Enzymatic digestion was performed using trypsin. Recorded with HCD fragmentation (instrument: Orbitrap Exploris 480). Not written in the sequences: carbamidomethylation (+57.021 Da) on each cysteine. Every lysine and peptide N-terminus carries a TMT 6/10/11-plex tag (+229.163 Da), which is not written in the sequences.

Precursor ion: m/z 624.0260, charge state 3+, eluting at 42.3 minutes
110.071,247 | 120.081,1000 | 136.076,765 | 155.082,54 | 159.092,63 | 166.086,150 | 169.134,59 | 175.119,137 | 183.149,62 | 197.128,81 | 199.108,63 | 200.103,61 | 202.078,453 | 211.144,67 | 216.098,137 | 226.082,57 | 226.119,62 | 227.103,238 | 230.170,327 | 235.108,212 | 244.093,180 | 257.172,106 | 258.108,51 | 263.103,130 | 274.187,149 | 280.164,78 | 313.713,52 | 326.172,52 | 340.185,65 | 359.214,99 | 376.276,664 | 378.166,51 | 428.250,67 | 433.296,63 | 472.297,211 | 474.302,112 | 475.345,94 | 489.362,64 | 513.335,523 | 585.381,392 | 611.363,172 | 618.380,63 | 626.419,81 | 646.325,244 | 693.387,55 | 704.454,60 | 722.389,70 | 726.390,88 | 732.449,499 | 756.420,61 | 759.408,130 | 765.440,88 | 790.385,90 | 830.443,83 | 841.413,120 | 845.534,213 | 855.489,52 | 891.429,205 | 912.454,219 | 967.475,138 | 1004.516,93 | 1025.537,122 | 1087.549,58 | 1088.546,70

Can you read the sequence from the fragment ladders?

The precursor sits at m/z 624.0260 with charge 3+, so the neutral mass is 1869.056 Da.

Reading from the C-terminal end, the y series starts at water plus a proton (19.018):
y1 175.119: +156.101 = R
y2 274.187: +99.068 = V
y4 474.302: +200.115 = a gap that may be L/I + S, or T + V (this step gives no order)
y5 611.363: +137.061 = H
y6 726.390: +115.027 = D
y7 841.413: +115.023 = D
y8 912.454: +71.041 = A
y9 1025.537: +113.083 = L/I
Interval from the last y ion to the full peptide (MH+): 844.53 = residues left unassigned

b ladder from the N-terminus, baseline proton = 1.007:
b1 359.214: +358.207 = E with the terminal +229.16
b2 472.297: +113.083 = L/I
b3 585.381: +113.084 = L/I
b4 732.449: +147.068 = F
b5 845.534: +113.085 = L/I

These steps get as far as ELLFLLADDH(200.115 Da)VR, leaving the gaps open. Any L could be I.

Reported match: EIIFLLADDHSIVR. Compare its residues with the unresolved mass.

Gap 200.115 -> SI (200.116)
The whole peptide comes to 1869.056 Da, against 1869.056 measured.

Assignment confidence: firm, 99%
Interpreted peaks: imm H = 110.071; imm F = 120.081; y1 = 175.119; cleaved tag = 230.170; y2 = 274.187; b1 = 359.214; b2 = 472.297; y4 = 474.302; b3 = 585.381; y5 = 611.363; a4 = 704.454; y6 = 726.390; b4 = 732.449; y7 = 841.413; b5 = 845.534; y8 = 912.454; y9 = 1025.537